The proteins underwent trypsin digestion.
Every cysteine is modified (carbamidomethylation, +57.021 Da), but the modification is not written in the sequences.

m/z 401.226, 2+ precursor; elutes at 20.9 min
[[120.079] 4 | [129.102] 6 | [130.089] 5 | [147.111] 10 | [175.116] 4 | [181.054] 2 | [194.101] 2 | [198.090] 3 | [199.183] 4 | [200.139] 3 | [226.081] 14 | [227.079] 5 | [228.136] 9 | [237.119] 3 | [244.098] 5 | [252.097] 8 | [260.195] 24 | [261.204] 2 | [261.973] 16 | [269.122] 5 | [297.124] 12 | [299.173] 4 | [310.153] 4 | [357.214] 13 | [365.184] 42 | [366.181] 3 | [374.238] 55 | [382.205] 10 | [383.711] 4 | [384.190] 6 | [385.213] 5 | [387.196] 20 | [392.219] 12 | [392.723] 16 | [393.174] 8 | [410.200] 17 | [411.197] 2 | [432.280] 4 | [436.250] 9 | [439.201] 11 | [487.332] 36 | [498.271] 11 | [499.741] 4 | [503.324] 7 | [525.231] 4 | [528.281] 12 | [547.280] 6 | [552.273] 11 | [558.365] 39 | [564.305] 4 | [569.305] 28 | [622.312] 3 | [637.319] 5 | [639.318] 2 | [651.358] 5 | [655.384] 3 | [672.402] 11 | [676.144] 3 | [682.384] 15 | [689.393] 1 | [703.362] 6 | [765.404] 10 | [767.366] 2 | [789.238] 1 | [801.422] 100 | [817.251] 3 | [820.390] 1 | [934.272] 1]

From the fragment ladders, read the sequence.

Precursor: m/z 401.226; charge: 2+; neutral mass: 800.437 Da.

The y series goes from the C-terminus, and its starting value is water plus a proton (19.018):
y1 147.111: +128.093 = K
y2 260.195: +113.084 = L/I
y3 374.238: +114.043 = N
y4 487.332: +113.094 = L/I
y5 558.365: +71.033 = A
y6 672.402: +114.037 = N
Beyond the last y ion, up to the whole peptide (MH+): 129.04 = E

Answer: the peptide is ENALNLK, with calculated mass 800.439 Da. The ladders do not distinguish L from I.

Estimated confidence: high
Ion assignments: 147.111 = y1 | 260.195 = y2 | 374.238 = y3 | 487.332 = y4 | 558.365 = y5 | 672.402 = y6 | 244.098 = b2 | 129.102 = y1-H2O | 130.089 = y1-NH3 | 357.214 = y3-NH3 | 655.384 = y6-NH3 | 226.081 = b2-H2O | 297.124 = b3-H2O | 410.200 = b4-H2O | 525.231 = b5-NH3 | 637.319 = b6-H2O | 392.219 = precursor-H2O(2+) | 299.173 = int. NAL